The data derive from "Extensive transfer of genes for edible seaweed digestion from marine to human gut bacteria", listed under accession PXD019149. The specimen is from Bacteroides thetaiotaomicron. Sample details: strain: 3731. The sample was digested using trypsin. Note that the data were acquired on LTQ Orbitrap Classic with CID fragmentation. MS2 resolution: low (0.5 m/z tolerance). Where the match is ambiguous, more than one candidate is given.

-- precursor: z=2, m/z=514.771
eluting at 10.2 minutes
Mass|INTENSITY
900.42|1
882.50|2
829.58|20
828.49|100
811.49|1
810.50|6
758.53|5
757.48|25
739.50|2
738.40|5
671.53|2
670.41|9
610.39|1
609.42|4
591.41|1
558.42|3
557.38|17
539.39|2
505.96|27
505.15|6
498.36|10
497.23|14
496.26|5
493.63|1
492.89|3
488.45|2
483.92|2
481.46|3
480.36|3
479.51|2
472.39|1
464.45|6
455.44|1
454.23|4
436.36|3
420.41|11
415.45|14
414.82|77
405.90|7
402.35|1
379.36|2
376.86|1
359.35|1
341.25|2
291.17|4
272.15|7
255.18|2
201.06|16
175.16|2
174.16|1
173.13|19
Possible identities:
1) TVASLHEGSK: high
Formula: C43H73N13O16
Monoisotopic mass: 1027.5298 Da
Matched intensity: 80%
Cleavages seen: 8 of 9
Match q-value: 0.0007
Protein match: DUF4295 domain-containing protein (BatF92_21000, A0A0P0F0J7)
Position in protein: 5-14
Peak assignments: 291.17 is y(3) | 420.41 is y(4) | 557.38 is y(5) | 670.41 is y(6) | 757.48 is y(7) | 379.36 is y(7)^2 | 828.49 is y(8) | 414.82 is y(8)^2 | 464.45 is y(9)^2 | 201.06 is b(2) | 272.15 is b(3) | 609.42 is b(6) | 738.40 is b(7) | 882.50 is b(9) | 810.50 is y(8)-H2O | 341.25 is b(4)-H2O | 454.23 is b(5)-H2O | 591.41 is b(6)-H2O | 173.13 is a(2) | 505.96 is prec-H2O^2 | 558.42 is y(5) iso1 | 610.39 is b(6) iso1 | 671.53 is y(6) iso1 | 758.53 is y(7) iso1 | 829.58 is y(8) iso1